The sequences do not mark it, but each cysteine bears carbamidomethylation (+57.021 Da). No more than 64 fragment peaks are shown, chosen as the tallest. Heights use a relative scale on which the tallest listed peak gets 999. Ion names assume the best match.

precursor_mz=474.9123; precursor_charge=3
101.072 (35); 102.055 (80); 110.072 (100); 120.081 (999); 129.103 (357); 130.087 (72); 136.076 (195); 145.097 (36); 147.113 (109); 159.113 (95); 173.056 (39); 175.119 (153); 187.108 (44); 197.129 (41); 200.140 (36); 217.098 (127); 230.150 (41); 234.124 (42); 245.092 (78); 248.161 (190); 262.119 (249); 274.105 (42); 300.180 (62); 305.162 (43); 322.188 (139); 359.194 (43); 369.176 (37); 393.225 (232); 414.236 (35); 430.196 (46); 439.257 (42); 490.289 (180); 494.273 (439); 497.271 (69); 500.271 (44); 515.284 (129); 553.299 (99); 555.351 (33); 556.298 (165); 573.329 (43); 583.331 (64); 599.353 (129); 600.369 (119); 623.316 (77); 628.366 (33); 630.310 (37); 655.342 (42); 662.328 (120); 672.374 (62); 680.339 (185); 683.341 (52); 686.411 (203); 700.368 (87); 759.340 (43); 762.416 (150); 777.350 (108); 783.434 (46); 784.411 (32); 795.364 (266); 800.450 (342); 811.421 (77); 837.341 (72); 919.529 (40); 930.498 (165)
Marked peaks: 175.119 (y1 +R); 322.188 (y2 +F); 393.225 (y3 +A); 494.273 (y4 +T); 623.316 (y5 +E); 680.339 (y6 +G); 795.364 (y7 +D); 414.236 (b4); 515.284 (b5 +T); 628.366 (b6 +L); 305.162 (y2-NH3); 662.328 (y6-H2O); 777.350 (y7-H2O); 497.271 (b5-H2O); 600.369 (a6); 274.105 (internal-GDT); 102.055 (E immonium); 120.081 (F immonium)
Assignment: LKGDTLDGETAFR
Probability: 0.99
Modifications: none; Theoretical neutral mass: 1421.7151 Da; Error: +0.0 ppm; Share of listed intensity explained: 43%; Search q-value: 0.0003; Protein match: Alanine--tRNA ligase (alaS, A0A7H8UDQ4)

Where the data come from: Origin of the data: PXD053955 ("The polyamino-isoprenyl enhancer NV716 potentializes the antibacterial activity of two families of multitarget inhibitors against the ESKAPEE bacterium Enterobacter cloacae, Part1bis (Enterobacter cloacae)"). organism=Enterobacter cloacae. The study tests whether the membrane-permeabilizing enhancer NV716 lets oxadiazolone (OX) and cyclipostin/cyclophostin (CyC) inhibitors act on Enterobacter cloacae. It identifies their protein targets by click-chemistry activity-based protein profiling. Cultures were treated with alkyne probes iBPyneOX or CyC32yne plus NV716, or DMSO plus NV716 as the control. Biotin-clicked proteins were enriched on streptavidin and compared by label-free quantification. Proteins were subjected to digestion with trypsin. Data acquired on Q Exactive Plus. Multiply charged fragments may be listed at their singly charged m/z, since the data were charge-deconvoluted.